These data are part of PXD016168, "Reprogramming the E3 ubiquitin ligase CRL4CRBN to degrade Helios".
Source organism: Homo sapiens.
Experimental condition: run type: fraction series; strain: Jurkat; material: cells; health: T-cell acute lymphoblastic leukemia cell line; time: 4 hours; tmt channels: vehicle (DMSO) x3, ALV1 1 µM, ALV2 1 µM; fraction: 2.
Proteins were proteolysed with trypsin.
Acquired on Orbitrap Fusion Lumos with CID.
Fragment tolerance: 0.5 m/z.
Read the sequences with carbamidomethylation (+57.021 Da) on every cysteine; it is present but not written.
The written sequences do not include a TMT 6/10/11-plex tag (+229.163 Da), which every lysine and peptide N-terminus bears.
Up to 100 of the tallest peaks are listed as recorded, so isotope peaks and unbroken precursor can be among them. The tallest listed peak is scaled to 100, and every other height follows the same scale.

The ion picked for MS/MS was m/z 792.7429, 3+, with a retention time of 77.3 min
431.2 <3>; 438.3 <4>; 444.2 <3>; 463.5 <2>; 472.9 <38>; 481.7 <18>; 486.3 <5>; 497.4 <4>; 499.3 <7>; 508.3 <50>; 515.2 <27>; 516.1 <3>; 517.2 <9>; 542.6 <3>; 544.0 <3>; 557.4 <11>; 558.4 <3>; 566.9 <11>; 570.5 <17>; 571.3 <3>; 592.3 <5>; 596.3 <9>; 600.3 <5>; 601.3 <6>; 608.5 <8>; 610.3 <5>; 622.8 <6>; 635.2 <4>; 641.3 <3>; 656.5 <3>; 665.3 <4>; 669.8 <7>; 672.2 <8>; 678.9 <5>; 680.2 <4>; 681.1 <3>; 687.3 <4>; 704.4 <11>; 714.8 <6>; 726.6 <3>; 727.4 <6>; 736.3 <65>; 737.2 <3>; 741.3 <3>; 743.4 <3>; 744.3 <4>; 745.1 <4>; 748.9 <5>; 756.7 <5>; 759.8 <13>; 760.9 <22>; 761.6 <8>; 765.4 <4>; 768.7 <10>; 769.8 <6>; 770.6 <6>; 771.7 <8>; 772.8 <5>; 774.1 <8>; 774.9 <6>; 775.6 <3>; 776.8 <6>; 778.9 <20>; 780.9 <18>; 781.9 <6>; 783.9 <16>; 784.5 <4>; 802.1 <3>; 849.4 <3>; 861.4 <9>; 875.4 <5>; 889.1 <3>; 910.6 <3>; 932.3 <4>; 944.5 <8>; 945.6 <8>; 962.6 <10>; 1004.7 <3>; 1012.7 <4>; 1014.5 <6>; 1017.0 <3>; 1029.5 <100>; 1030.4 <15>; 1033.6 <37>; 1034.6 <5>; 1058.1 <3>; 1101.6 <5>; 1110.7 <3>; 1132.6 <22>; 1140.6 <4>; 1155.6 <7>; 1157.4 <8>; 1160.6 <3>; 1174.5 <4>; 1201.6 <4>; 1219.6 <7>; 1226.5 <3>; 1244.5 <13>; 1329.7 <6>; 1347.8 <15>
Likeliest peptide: LTIFGNSAVSQPASSSNHSSR
Estimated probability: 99%
Calculated mass: 2375.2032 Da
Protein match: E3 ubiquitin-protein ligase NEDD4 (NEDD4, P46934)
Organism: Homo sapiens
Precursor neutral mass: 2375.207 Da
Ion assignments:
b2 444.2
y4 486.3
y10^2 515.2
b3 557.4
b3+i 558.4
b9^2 566.9
y5 600.3
y12^2 622.8
y6 687.3
b4 704.4
y8 861.4
b6 875.4
y9 932.3
b7-18 944.5
b7 962.6
b18^2 1014.5
y10 1029.5
y10+i 1030.4
b8 1033.6
b8+i 1034.6
b9 1132.6
y11 1157.4
b10 1219.6
y12 1244.5
b11 1347.8